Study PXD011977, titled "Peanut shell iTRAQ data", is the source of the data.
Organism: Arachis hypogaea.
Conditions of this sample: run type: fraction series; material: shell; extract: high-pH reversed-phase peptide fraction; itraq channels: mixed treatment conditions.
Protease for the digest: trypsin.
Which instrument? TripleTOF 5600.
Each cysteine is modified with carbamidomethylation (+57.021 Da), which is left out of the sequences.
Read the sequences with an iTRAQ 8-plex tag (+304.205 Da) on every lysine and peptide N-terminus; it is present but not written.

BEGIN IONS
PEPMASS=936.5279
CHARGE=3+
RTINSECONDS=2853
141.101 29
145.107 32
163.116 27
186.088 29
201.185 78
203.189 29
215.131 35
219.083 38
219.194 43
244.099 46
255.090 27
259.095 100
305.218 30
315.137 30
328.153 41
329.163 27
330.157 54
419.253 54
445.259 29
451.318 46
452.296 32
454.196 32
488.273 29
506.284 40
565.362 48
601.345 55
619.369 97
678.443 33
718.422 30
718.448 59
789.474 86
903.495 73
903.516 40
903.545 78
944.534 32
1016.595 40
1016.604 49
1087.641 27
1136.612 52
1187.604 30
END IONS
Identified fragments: 451.318 is y1, 565.362 is y2, 678.443 is y3, 1136.612 is y7, 419.253 is b1, 506.284 is b2, 619.369 is b3, 718.448 is b4, 789.474 is b5, 903.516 is b6, 1016.604 is b7, 1087.641 is b8, 488.273 is b2-H2O
Potential peptides:
1. NSIVANLANELDITNENINK, 99%
Modified residues: only the fixed ones
Chemical formula: C106[13C]14H203N33[15N]2O41
Error: +11.8 ppm
Share of listed intensity explained: 37%
Cleavages seen: 12 of 19
Order not fixed by the main ion series: N9-I13, T14-N17